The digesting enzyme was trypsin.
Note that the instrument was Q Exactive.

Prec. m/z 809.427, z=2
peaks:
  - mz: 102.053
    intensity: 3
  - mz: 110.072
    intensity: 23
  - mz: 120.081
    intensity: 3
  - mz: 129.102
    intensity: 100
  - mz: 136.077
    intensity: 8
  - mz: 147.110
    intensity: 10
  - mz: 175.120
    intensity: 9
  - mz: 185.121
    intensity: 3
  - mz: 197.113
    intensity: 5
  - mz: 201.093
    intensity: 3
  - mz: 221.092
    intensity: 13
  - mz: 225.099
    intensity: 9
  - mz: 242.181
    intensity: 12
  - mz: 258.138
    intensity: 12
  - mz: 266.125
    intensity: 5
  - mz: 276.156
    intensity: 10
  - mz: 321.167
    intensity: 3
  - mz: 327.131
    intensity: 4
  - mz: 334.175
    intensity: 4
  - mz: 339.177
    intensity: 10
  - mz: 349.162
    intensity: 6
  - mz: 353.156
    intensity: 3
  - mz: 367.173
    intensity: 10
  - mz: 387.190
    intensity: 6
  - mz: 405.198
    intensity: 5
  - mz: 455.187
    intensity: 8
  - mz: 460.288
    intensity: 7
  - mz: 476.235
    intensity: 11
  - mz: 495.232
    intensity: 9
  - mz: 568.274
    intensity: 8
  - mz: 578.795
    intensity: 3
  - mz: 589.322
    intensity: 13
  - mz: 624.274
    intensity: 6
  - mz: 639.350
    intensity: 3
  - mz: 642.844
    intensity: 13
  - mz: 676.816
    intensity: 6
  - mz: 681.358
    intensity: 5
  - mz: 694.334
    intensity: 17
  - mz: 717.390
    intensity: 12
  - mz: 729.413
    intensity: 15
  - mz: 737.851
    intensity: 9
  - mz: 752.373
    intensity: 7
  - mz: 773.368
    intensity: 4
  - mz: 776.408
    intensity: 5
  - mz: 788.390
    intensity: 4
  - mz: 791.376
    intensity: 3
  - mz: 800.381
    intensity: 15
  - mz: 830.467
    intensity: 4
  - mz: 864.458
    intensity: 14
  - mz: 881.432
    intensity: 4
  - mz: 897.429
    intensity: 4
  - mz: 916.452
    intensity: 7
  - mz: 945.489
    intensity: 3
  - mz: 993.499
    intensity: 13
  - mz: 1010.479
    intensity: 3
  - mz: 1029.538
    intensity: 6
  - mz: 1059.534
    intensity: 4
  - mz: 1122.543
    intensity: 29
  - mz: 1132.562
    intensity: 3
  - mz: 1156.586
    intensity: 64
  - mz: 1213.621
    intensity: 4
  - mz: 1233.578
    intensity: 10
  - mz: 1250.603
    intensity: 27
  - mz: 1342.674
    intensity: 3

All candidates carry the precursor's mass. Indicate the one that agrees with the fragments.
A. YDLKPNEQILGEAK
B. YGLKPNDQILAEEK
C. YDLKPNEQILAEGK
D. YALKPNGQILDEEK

B, sequence YGLKPNDQILAEEK.

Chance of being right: 0.99
Identified fragments: 147.110 y1, 276.156 y2, 405.198 y3, 476.235 y4, 589.322 y5, 830.467 y7, 945.489 y8, 1059.534 y9, 1156.586 y10, 578.795 y10++, 642.844 y11++, 221.092 b2, 334.175 b3, 788.390 b7, 916.452 b8, 1029.538 b9, 129.102 y1-H2O, 387.190 y3-H2O, 327.131 internal-PND, 455.187 internal-PNDQ, 568.274 internal-PNDQI, 681.358 internal-PNDQIL, 136.077 imm. Y
Likely co-fragmented peptide: AASHQEEFGAEALTR (2+, m/z 808.89): 175.120 y1, 367.173 b4, 460.288 y4, 495.232 b5, 624.274 b6, 717.390 y7, 864.458 y8, 993.499 y9, 1122.543 y10, 1250.603 y11